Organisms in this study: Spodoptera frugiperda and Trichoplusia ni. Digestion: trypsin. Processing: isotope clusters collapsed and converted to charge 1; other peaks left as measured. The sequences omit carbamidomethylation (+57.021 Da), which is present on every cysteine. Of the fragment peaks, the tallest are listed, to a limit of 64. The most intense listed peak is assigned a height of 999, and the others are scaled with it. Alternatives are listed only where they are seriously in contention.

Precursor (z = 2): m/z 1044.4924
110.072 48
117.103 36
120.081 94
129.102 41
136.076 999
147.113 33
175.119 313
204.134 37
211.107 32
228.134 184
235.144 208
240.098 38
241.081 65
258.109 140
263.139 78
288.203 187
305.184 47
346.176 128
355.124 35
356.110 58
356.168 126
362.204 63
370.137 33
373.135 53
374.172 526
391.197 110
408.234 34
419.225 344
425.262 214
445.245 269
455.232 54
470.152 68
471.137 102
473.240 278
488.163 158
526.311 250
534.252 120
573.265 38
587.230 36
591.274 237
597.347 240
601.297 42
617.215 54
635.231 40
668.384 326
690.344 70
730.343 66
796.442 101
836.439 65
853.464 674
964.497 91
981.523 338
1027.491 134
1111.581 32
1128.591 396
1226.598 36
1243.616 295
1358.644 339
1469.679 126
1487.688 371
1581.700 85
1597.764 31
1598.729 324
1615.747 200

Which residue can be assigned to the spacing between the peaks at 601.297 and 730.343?
Subtraction gives 129.046, which matches the residue mass of glutamate (E) (129.043).

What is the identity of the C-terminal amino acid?
R (arginine).

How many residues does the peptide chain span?
18 residues.

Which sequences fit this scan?
[Gln->pyro-Glu]-QVYVQEDDFQGQAATHIR
Reliability: very high, 99%

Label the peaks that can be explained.
* 175.119 = y1
* 288.203 = y2
* 425.262 = y3
* 526.311 = y4
* 597.347 = y5
* 668.384 = y6
* 796.442 = y7
* 853.464 = y8
* 981.523 = y9
* 1128.591 = y10
* 1243.616 = y11
* 1358.644 = y12
* 1487.688 = y13
* 1615.747 = y14
* 211.107 = b2
* 374.172 = b3
* 473.240 = b4
* 601.297 = b5
* 730.343 = b6
* 408.234 = y3-17
* 836.439 = y8-17
* 964.497 = y9-17
* 1226.598 = y11-17
* 1469.679 = y13-18
* 1598.729 = y14-17
* 455.232 = b4-18
* 346.176 = a3
* 445.245 = a4
* 228.134 = internal-VQ
* 235.144 = internal-VY-28
* 240.098 = internal-QE-18
* 258.109 = internal-QE
* 263.139 = internal-VY
* 355.124 = internal-QED-18
* 373.135 = internal-QED
* 391.197 = internal-YVQ
* 488.163 = internal-QEDD
* 110.072 = Imm-H
* 120.081 = Imm-F
* 136.076 = Imm-Y

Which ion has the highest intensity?
mz=136.076; ion=Imm-Y; description=the immonium ion of tyrosine

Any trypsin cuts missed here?
No.

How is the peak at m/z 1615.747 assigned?
Peak m/z 1615.747 -> y14: the last 14 residues (QEDDFQGQAATHIR), charge 1+.